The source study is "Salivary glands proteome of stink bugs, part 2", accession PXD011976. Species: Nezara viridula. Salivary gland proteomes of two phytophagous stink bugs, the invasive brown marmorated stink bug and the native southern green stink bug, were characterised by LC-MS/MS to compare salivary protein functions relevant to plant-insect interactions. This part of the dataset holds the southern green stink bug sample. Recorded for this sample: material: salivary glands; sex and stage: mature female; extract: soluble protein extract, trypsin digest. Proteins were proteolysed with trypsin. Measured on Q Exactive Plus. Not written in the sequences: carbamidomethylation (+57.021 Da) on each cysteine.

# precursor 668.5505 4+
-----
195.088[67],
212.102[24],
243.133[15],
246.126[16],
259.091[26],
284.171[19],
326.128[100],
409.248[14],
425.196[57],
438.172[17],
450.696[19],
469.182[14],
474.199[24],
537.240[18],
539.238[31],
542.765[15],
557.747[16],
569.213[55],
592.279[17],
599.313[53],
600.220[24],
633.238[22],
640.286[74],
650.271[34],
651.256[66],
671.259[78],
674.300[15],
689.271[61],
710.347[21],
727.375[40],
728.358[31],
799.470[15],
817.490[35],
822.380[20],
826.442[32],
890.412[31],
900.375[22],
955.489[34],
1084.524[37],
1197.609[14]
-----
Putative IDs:
- EGYHMAPNQGMEELEEVQSDLHK | 99%
Mods: none; Chemical formula: C112H171N31O41S2; Mass error: +1.5 ppm; Protein match: GDT1 family protein (NEZAVI_LOCUS647, A0A9P0GX10); Protein's organism: Nezara viridula; Measured neutral mass: 2670.173 Da
Ion assignments: 212.102 (int(PN)); 243.133 (y6^3+); 259.091 (int(EE)); 284.171 (y2); 469.182 (b4-18); 542.765 (y9^2+); 599.313 (y5); 600.220 (b5-18); 671.259 (b6-18); 689.271 (b6); 710.347 (y6-17); 727.375 (y6); 728.358 (y12^2+); 822.380 (y14^2+); 826.442 (y7); 900.375 (b8); 955.489 (y8); 1084.524 (y9); 1197.609 (y10)